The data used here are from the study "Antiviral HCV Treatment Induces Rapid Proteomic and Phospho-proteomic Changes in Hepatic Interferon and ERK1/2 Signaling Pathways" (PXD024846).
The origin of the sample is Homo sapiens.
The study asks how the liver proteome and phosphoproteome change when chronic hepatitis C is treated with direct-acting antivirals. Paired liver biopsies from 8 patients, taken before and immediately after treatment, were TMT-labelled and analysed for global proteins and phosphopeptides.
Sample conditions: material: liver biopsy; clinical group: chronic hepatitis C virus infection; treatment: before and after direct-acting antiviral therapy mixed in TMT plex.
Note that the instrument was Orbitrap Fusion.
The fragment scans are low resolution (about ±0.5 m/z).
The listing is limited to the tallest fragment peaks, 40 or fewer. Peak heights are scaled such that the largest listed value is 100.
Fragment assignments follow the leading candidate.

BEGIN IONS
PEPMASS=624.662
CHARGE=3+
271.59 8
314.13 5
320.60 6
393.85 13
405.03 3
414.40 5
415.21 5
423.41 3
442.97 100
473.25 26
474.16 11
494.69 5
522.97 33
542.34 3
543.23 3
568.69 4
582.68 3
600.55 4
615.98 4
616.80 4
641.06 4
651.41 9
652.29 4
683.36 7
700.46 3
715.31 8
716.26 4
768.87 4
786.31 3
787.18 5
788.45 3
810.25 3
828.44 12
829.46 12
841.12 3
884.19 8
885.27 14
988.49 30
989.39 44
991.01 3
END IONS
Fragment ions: y2 = 473.25, y3²⁺ = 320.60, y4 = 787.18, y5 = 884.19, y5²⁺ = 442.97, y6²⁺ = 522.97, b5 = 715.31, b6 = 828.44, b7 = 988.49, b7²⁺ = 494.69, b8²⁺ = 543.23, y3-H3PO4 = 542.34, y3-H3PO4²⁺ = 271.59, y5-H3PO4 = 786.31, y5-H3PO4²⁺ = 393.85, b10-H3PO4²⁺ = 651.41, y2 iso1 = 474.16
Proposed sequence: (+229.16)-LGLDSLC(+57.02)PFS(+79.97)PK(+229.16) (confidence 99%)
Modifications: a TMT 6/10/11-plex tag on the N-terminus, carbamidomethylation on C7, phosphorylation on S10 and a TMT 6/10/11-plex tag on K12; Chemical formula: C76[13C]8H137N16[15N]2O25PS; Theoretical neutral mass: 1870.9670 Da; Measured neutral mass: 1870.964 Da; Residues the ladder does not order: L1-S5, P11-K12